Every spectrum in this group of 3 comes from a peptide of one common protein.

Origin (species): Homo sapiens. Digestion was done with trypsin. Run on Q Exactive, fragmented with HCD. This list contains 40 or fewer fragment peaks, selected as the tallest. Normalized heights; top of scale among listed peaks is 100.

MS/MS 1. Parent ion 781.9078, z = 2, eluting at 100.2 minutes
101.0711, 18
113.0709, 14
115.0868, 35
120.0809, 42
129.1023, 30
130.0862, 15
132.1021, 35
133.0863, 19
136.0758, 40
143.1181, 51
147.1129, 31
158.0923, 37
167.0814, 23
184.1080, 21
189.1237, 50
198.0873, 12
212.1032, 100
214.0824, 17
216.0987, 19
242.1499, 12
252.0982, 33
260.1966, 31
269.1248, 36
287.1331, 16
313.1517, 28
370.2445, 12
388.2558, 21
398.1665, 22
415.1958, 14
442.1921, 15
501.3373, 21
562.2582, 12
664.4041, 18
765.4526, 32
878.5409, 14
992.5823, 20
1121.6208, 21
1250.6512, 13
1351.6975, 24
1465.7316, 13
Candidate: PNTEENLTYLQLK (0.99)
Peak annotations:
- immonium Q, 101.0711
- y1-H2O+, 129.1023
- y1-NH3+, 130.0862
- immonium Y, 136.0758
- y1+, 147.1129
- a2+, 184.1080
- internal NT-H2O, 198.0873
- b2+, 212.1032
- internal NT, 216.0987
- internal LQ, 242.1499
- y2+, 260.1966
- b3+, 313.1517
- y3-H2O+, 370.2445
- y3+, 388.2558
- b4+, 442.1921
- y4+, 501.3373
- y5+, 664.4041
- y6+, 765.4526
- y7+, 878.5409
- y8+, 992.5823
- y9+, 1121.6208
- y10+, 1250.6512
- y11+, 1351.6975
- y12+, 1465.7316

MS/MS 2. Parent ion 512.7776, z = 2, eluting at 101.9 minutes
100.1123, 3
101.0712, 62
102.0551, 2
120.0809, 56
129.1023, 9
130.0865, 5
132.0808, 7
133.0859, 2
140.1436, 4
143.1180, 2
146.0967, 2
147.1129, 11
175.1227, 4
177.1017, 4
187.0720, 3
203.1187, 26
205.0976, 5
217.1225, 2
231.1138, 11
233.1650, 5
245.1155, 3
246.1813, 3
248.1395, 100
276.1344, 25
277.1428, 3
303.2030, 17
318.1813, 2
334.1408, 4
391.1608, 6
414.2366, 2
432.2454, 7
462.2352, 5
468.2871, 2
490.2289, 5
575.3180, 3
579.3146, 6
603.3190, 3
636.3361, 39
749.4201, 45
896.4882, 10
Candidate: (+57.02)-AFIGFEGVK (0.85)
Peak annotations:
- a1+, 101.0712
- immonium E, 102.0551
- immonium F, 120.0809
- y1-H2O+, 129.1023
- y1-NH3+, 130.0865
- y1+, 147.1129
- internal GF-CO, 177.1017
- internal EG, 187.0720
- internal GF, 205.0976
- y2+, 246.1813
- a2+, 248.1395
- b2+, 276.1344
- y3+, 303.2030
- internal FIG, 318.1813
- internal GFE, 334.1408
- internal GFEG, 391.1608
- y4-H2O+, 414.2366
- y4+, 432.2454
- y5+, 579.3146
- y6+, 636.3361
- y7+, 749.4201
- y8+, 896.4882

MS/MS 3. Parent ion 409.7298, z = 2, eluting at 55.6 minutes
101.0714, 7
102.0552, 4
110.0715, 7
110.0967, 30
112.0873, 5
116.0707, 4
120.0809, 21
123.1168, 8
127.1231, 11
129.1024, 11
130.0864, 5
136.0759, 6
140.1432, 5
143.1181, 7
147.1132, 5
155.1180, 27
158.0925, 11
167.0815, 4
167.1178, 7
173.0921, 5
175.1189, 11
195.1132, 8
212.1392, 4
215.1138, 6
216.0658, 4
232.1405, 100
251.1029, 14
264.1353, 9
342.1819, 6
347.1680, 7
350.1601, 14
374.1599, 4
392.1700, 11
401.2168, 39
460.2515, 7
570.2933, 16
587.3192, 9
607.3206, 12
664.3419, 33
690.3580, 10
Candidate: (+26.02)-KGFIDGR (0.90)
Peak annotations:
- immonium R-NH3, 112.0873
- immonium F, 120.0809
- a1+, 127.1231
- b1+, 155.1180
- y1-NH3+, 158.0925
- y1+, 175.1189
- b2-NH3+, 195.1132
- b2+, 212.1392
- y2-NH3+, 215.1138
- y2+, 232.1405
- b3-NH3+, 342.1819
- y3+, 347.1680
- prec-NH3++, 401.2168
- y4+, 460.2515
- b5-NH3+, 570.2933
- b5+, 587.3192
- y5+, 607.3206
- y6+, 664.3419

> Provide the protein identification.
Desmoplakin (DSP, P15924).